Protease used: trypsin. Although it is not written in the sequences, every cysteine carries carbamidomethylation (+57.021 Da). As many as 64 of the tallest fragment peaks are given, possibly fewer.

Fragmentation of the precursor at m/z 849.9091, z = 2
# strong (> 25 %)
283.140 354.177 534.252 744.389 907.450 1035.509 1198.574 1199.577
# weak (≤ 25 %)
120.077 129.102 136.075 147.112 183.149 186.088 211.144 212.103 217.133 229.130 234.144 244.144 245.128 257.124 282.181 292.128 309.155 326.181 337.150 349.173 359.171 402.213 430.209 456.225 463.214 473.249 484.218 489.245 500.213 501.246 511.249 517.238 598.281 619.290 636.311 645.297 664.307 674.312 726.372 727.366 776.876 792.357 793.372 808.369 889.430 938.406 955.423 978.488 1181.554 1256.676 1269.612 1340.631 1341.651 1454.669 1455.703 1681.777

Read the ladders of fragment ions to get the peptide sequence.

The neutral mass of the precursor (m/z 849.9091, 2+) is 1697.804 Da.

Series: y; read from: C-terminus; start: water plus a proton (19.018):
y1 147.112: +128.094 = K
y2 234.144: +87.032 = S
y3 349.173: +115.029 = D
y4 463.214: +114.041 = N
y5 534.252: +71.038 = A
y7 744.389: +210.137 = maybe L/I + P; order not shown
y8 907.450: +163.061 = Y
y9 978.488: +71.038 = A
y10 1035.509: +57.021 = G
y11 1198.574: +163.065 = Y
y12 1269.612: +71.038 = A
Gap from the last y ion to MH+: 429.20 = a gap, left open

Series: b; read from: N-terminus; start: a proton (1.007):
b2 245.128: +244.121 = maybe F + P, or L/I + M; order not shown
b3 359.171: +114.043 = N
b4 430.209: +71.038 = A
b5 501.246: +71.037 = A
b6 664.307: +163.061 = Y
b 955.423: +291.116 = maybe Q + Y; order not shown

The steps fix <gap 244.121>NAAYGAY<gap 210.137>ANDSK, where a mass stands for residues that they leave open.

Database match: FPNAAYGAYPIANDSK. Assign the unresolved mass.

244.121 = FP (calculated 244.121)
210.137 = PI (calculated 210.137)
The whole peptide comes to 1697.805 Da, against 1697.804 measured.

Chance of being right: 99%
Peaks accounted for:
129.102: y1-H2O
136.075: immonium Y
147.112: y1
183.149: int(PI-CO)
186.088: int(NA)
211.144: int(PI)
212.103: int(PN)
217.133: a2
234.144: y2
245.128: b2
257.124: int(NAA)
282.181: int(PIA)
283.140: int(PNA)
292.128: int(AYG)
349.173: y3
354.177: int(PNAA)
359.171: b3
402.213: a4
430.209: b4
463.214: y4
473.249: a5
484.218: b5-NH3
501.246: b5
511.249: int(PIAND)
517.238: int(PNAAY)
534.252: y5
598.281: int(PIANDS)
636.311: a6
664.307: b6
726.372: y7-H2O
727.366: y7-NH3
744.389: y7
889.430: y8-H2O
907.450: y8
938.406: b9-NH3
955.423: b9
978.488: y9
1035.509: y10
1181.554: y11-NH3
1198.574: y11
1199.577: y11 iso1
1269.612: y12